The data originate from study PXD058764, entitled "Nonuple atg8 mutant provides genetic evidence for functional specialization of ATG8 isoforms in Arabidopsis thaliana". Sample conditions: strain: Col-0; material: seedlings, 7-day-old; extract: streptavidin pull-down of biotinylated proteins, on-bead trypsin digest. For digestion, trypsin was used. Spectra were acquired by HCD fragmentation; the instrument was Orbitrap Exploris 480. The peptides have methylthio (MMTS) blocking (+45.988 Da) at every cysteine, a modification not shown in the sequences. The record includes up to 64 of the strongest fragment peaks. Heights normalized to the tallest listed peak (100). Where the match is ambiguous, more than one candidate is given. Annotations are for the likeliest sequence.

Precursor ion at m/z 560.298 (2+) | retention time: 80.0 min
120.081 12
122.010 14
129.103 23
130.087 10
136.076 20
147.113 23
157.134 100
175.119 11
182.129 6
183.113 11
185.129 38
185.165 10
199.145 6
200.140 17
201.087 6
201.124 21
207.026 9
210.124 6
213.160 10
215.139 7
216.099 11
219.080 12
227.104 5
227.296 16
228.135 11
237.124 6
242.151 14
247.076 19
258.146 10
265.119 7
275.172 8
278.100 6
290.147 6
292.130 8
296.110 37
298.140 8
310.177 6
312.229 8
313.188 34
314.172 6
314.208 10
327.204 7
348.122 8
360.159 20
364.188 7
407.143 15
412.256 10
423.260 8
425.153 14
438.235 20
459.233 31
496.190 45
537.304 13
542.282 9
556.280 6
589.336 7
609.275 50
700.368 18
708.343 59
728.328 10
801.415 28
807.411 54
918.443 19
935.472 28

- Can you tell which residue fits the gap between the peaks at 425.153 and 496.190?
  Difference 71.037, in line with alanine (A) (residue mass 71.037).

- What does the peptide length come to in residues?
  The peptide is 10 residues long.

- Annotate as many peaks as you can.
  147.113 y1, 296.110 y2, 425.153 y3, 496.190 y4, 609.275 y5, 708.343 y6, 807.411 y7, 935.472 y8, 185.129 b2, 313.188 b3, 412.256 b4, 129.103 y1-H2O, 130.087 y1-NH3, 278.100 y2-H2O, 407.143 y3-H2O, 918.443 y8-NH3, 459.233 y8-H2O++, 157.134 a2, 185.165 int. VL-CO, 199.145 int. VV, 200.140 int. QV-CO, 201.087 int. AE, 213.160 int. VL, 228.135 int. QV, 242.151 int. LQ, 312.229 int. VVL, 314.172 int. LAE, 327.204 int. QVV

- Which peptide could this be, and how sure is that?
  ALQVVLAECK
P(correct): 99%